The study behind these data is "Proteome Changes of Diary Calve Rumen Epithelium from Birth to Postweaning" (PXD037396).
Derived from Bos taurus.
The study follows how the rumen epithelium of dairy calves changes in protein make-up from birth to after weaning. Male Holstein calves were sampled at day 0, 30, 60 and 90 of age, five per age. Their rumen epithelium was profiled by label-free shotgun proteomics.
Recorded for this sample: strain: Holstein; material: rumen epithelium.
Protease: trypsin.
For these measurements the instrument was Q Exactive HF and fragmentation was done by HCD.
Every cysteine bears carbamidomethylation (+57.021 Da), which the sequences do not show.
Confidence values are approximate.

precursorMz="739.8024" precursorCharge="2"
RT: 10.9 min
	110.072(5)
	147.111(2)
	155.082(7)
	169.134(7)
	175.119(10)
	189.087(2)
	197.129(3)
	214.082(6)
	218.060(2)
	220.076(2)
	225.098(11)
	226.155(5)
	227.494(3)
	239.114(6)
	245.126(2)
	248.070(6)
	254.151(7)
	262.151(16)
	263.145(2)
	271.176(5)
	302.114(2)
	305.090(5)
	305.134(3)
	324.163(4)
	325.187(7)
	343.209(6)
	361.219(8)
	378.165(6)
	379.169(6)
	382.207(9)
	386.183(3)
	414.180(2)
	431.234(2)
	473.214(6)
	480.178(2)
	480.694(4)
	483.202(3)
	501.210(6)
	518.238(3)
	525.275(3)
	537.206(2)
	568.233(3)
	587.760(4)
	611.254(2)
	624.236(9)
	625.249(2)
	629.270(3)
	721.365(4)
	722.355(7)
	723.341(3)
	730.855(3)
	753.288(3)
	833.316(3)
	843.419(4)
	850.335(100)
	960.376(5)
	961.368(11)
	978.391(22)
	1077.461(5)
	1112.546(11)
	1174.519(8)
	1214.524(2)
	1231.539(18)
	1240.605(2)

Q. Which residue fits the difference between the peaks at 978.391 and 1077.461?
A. Peak-to-peak difference 99.070; matches valine (V), residue mass 99.068.

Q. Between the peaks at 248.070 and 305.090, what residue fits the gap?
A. Gap 57.020: glycine (G), residue mass 57.021.

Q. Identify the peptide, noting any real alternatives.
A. SCGPVQPESCDSR
Match confidence: firm

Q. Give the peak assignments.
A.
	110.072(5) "n/a"
	147.111(2) "n/a"
	155.082(7) "GP internal"
	169.134(7) "PV-CO internal"
	175.119(10) "y1"
	189.087(2) "n/a"
	197.129(3) "PV internal"
	214.082(6) "n/a"
	218.060(2) "CG internal"
	220.076(2) "a2"
	225.098(11) "n/a"
	226.155(5) "n/a"
	227.494(3) "n/a"
	239.114(6) "n/a"
	245.126(2) "y2-NH3"
	248.070(6) "b2"
	254.151(7) "GPV internal"
	262.151(16) "y2"
	263.145(2) "n/a"
	271.176(5) "n/a"
	302.114(2) "n/a"
	305.090(5) "b3"
	305.134(3) "n/a"
	324.163(4) "n/a"
	325.187(7) "PVQ internal"
	343.209(6) "n/a"
	361.219(8) "n/a"
	378.165(6) "n/a"
	379.169(6) "n/a"
	382.207(9) "GPVQ internal"
	386.183(3) "n/a"
	414.180(2) "CGPV internal"
	431.234(2) "n/a"
	473.214(6) "a5"
	480.178(2) "n/a"
	480.694(4) "y8-H2O²⁺"
	483.202(3) "b5-H2O"
	501.210(6) "b5"
	518.238(3) "n/a"
	525.275(3) "n/a"
	537.206(2) "y4"
	568.233(3) "n/a"
	587.760(4) "y10²⁺"
	611.254(2) "b6-H2O"
	624.236(9) "y5"
	625.249(2) "n/a"
	629.270(3) "b6"
	721.365(4) "n/a"
	722.355(7) "n/a"
	723.341(3) "n/a"
	730.855(3) "n/a"
	753.288(3) "y6"
	833.316(3) "y7-NH3"
	843.419(4) "n/a"
	850.335(100) "y7"
	960.376(5) "y8-H2O"
	961.368(11) "y8-NH3"
	978.391(22) "y8"
	1077.461(5) "y9"
	1112.546(11) "n/a"
	1174.519(8) "y10"
	1214.524(2) "y11-NH3"
	1231.539(18) "y11"
	1240.605(2) "n/a"

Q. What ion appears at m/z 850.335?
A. m/z 850.335: y7, the last 7 residues (PESCDSR), charge 1+.